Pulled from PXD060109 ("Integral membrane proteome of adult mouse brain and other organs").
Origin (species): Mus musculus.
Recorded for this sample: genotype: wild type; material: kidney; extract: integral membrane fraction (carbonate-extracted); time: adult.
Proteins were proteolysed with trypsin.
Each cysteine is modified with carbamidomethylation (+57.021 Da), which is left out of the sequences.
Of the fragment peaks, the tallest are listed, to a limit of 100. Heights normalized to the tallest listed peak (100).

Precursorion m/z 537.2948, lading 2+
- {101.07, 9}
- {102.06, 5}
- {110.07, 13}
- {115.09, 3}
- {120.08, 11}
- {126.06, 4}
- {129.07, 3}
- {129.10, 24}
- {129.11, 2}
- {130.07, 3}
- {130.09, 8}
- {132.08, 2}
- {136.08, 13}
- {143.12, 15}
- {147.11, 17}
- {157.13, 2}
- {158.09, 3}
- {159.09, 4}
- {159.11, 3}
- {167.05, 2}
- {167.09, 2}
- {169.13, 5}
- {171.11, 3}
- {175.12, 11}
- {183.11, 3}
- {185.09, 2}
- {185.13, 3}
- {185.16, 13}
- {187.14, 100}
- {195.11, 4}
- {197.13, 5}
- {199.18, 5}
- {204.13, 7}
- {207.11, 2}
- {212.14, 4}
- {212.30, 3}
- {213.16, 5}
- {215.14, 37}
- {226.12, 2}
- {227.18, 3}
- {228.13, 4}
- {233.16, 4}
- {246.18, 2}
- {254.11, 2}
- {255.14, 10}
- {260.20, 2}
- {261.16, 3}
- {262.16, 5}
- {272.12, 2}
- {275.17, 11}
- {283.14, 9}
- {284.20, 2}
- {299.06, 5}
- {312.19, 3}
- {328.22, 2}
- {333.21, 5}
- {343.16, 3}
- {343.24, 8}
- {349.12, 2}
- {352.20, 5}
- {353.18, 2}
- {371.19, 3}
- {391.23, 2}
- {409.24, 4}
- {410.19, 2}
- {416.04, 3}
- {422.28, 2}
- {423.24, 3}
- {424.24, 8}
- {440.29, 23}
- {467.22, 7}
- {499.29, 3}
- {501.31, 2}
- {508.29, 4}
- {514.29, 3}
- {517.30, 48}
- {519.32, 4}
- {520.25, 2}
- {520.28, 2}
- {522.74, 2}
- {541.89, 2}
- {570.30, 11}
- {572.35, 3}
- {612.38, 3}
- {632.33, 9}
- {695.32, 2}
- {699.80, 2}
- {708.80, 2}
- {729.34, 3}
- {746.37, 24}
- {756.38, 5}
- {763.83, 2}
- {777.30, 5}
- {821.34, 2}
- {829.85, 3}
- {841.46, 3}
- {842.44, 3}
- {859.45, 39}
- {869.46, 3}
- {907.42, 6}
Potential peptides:
1) TLLNDPSSVK [0.99]
Mods: none
Elemental formula: C46H80N12O17
Monoisotopic mass: 1072.5764 Da
Backbone bonds with an ion: 6 of 9
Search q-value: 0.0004
Protein's organism: Mus musculus
Order taken from the database: T1-L2, P6-S8
Fragment assignments: 129.10 y1-H2O | 130.09 y1-NH3 | 147.11 y1 | 185.09 int(PS) | 187.14 a2 | 197.13 b2-H2O | 199.18 int(LL-CO) | 215.14 b2 | 227.18 int(LL) | 228.13 int(LN) | 246.18 y2 | 254.11 int(PSS-H2O) | 272.12 int(PSS) | 328.22 b3 | 343.16 int(LND) | 371.19 int(PSSV) | 499.29 y5-H2O | 517.30 y5 | 632.33 y6 | 729.34 y7-NH3 | 746.37 y7 | 859.45 y8